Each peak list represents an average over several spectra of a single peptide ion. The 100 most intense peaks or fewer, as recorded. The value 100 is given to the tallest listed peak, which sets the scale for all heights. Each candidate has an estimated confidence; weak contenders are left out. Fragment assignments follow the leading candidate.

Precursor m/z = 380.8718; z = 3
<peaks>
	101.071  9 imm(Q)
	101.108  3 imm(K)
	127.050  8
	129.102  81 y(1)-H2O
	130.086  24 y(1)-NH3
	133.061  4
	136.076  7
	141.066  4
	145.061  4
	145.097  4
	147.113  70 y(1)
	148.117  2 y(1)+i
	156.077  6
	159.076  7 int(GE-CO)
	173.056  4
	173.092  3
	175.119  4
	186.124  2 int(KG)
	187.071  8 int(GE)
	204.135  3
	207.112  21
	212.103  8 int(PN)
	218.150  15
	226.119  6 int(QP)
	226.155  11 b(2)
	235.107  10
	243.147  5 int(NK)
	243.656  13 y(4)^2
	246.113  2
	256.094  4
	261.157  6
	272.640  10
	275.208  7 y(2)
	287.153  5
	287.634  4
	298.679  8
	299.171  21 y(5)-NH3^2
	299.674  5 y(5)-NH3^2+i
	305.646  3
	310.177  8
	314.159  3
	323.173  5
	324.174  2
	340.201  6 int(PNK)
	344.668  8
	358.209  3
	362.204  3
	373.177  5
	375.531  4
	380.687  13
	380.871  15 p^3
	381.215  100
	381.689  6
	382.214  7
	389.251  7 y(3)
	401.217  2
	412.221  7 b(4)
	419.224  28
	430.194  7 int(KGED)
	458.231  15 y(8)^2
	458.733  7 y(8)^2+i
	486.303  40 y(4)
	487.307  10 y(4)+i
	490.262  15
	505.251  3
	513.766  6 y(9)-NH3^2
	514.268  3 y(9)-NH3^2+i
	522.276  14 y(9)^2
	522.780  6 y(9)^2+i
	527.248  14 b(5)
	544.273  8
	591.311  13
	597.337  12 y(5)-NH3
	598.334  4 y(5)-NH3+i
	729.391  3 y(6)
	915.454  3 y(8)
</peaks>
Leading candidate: PKGEDQPNKK (confidence 0.99)
Mods: none
Intensity explained: 55%
Cleavages seen: 8 of 9
Protein match: Fructose-bisphosphate aldolase class 2 (fbaA, P0AB71)
Residues: 318-327
Protein's organism: Escherichia coli
Order taken from the database: G3-E4

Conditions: The specimen is from Escherichia coli. Peptides were fragmented with HCD.